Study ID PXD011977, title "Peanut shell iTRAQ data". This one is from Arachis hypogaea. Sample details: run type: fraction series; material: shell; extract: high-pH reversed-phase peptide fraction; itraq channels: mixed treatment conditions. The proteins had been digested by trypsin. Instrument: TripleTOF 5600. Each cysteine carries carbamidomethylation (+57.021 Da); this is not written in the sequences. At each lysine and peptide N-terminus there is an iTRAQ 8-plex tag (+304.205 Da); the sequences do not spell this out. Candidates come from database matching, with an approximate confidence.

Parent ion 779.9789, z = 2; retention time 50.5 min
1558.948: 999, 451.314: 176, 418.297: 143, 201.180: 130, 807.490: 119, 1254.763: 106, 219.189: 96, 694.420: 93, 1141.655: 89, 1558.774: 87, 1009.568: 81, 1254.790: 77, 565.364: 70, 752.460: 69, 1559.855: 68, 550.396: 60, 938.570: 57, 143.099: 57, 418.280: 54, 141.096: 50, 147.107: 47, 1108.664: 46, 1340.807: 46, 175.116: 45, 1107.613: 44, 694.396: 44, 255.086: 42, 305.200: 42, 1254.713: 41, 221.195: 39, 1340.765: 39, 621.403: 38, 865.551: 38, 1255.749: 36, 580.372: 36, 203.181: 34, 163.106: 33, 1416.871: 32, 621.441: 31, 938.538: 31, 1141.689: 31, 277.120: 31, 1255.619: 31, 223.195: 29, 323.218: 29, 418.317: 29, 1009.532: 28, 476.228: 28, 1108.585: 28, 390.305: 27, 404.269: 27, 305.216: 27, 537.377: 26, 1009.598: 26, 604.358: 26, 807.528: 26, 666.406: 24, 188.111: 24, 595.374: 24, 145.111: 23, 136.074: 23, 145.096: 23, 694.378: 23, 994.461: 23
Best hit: LFEIMAVK
Probability: 99%
PTMs: only the fixed ones
Chemical formula: C59[13C]14H123N15[15N]2O17S
Calculated mass: 1557.9414 Da
Mass error: +1.2 ppm
Explained intensity: 49%
Backbone bonds with an ion: 7 of 7
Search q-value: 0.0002
Order not fixed by the main ion series: none
Fragment assignments: a1+ = 390.305 | b1+ = 418.297 | y1+ = 451.314 | a2+ = 537.377 | y2+ = 550.396 | b2+ = 565.364 | a3+ = 666.406 | b3+ = 694.396 | y4+ = 752.460 | b4+ = 807.490 | y5+ = 865.551 | b5+ = 938.538 | b6+ = 1009.568 | y7+ = 1141.655 | prec+ = 1558.948